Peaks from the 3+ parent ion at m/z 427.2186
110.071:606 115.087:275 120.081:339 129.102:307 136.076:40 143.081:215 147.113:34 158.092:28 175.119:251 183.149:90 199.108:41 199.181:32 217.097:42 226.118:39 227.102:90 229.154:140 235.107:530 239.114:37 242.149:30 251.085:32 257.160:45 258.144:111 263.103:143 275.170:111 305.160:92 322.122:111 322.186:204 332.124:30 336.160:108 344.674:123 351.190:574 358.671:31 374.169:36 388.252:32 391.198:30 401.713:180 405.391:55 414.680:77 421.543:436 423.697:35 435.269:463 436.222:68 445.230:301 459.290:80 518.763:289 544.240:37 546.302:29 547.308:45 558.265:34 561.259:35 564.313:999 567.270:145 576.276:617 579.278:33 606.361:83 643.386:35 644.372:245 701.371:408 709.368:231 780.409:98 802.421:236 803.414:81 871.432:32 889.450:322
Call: KDFSTHEIFR
Est. probability: 99%
Modified residues: none; Elemental formula: C58H86N16O17; Intensity explained: 72%; Source protein: Disintegrin and metalloproteinase domain-containing protein 33 (ADAM33, Q9BZ11); Protein positions: 159-168; Organism: Homo sapiens; Measured neutral mass: 1278.634 Da
Ions assigned: 175.119 is y1, 322.186 is y2, 435.269 is y3, 564.313 is y4, 701.371 is y5, 351.190 is y5(2+), 802.421 is y6, 401.713 is y6(2+), 889.450 is y7, 445.230 is y7(2+), 518.763 is y8(2+), 576.276 is y9(2+), 391.198 is b3, 579.278 is b5, 358.671 is b6(2+), 158.092 is y1-NH3, 305.160 is y2-NH3, 546.302 is y4-H2O, 436.222 is y7-H2O(2+), 567.270 is y9-H2O(2+), 226.118 is b2-H2O, 227.102 is b2-NH3, 374.169 is b3-NH3, 414.680 is b7-NH3(2+), 421.543 is precursor-NH3(3+), 217.097 is int FS-H2O, 235.107 is int FS, 239.114 is int TH, 263.103 is int DF, 110.071 is imm(H), 120.081 is imm(F)

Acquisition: The material is from Homo sapiens. Fragmentation used: HCD.